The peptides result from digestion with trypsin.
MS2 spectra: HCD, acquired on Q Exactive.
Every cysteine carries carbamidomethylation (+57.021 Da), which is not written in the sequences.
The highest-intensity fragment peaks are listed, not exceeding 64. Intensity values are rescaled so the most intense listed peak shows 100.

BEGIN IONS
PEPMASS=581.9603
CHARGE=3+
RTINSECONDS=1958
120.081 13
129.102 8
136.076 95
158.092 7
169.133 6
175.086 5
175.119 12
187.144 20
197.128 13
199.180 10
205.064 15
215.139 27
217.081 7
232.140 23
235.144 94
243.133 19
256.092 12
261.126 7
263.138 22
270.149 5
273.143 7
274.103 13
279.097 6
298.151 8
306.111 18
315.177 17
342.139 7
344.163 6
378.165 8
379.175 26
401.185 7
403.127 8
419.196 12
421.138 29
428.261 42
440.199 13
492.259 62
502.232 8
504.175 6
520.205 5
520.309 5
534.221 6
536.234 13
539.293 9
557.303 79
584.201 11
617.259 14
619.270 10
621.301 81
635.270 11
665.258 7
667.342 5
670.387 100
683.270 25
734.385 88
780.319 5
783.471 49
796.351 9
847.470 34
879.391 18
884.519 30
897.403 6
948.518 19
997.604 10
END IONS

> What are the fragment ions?
175.119 (y1), 232.140 (y2), 379.175 (y3), 492.259 (y4), 621.301 (y5), 734.385 (y6), 847.470 (y7), 948.518 (y8), 263.138 (b2), 378.165 (b3), 536.234 (b5), 683.270 (b6), 796.351 (b7), 897.403 (b8), 158.092 (y1-NH3), 315.177 (y3-CH4SO), 428.261 (y4-CH4SO), 557.303 (y5-CH4SO), 670.387 (y6-CH4SO), 783.471 (y7-CH4SO), 884.519 (y8-CH4SO), 997.604 (y9-CH4SO), 619.270 (b6-CH4SO), 665.258 (b6-H2O), 879.391 (b8-H2O), 235.144 (a2), 187.144 (internal IT-CO), 197.128 (internal IT-H2O), 205.064 (internal GM(+15.99)), 215.139 (internal IT), 217.081 (internal DT), 243.133 (internal LE), 256.092 (internal DTG-H2O), 261.126 (internal M(+15.99)I), 274.103 (internal DTG), 279.097 (internal YD), 306.111 (internal TGM(+15.99)), 419.196 (internal TGM(+15.99)I), 421.138 (internal DTGM(+15.99)), 136.076 (immonium Y)

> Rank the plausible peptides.
1. VYDTGM(+15.99)ITILEIM(+15.99)GR [0.99]

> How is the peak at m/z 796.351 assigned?
The identity of the m/z 796.351 peak is b7: the first 7 residues (VYDTGMI), charge 1+.

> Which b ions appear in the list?
b2, b3, b5, b6, b7 and b8.

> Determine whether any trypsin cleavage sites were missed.
Missed cleavages: none.

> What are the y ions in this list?
y1, y2, y3, y4, y5, y6, y7 and y8.